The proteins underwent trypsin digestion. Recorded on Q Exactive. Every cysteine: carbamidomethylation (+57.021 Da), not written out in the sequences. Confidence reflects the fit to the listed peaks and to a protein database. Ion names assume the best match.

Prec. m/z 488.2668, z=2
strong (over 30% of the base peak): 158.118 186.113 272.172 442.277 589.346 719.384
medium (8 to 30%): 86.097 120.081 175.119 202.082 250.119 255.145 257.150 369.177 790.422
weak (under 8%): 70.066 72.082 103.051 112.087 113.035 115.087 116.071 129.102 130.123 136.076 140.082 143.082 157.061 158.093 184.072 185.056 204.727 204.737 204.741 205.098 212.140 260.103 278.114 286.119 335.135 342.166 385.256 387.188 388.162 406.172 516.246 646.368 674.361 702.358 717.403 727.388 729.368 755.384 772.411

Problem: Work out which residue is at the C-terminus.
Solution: Arginine, i.e. R.

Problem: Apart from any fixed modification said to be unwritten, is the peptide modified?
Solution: No, none.

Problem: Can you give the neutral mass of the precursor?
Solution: From (m/z − 1.00728) × 2 we get 974.519 Da.

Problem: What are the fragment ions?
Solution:
  272.172 y2+
  589.346 y5+
  255.145 y2-NH3+
  120.081 imm F
  86.097 imm L/I
  175.119 y1+
  369.177 b4-H2O+
  385.256 y3+
  70.066 imm P
  387.188 b4+
  112.087 imm R-NH3
  72.082 imm V
  646.368 y6+
  158.093 y1-NH3+

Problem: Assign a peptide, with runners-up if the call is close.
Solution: VETGGFIPR
Estimated confidence: 95%
Alternative assignments: none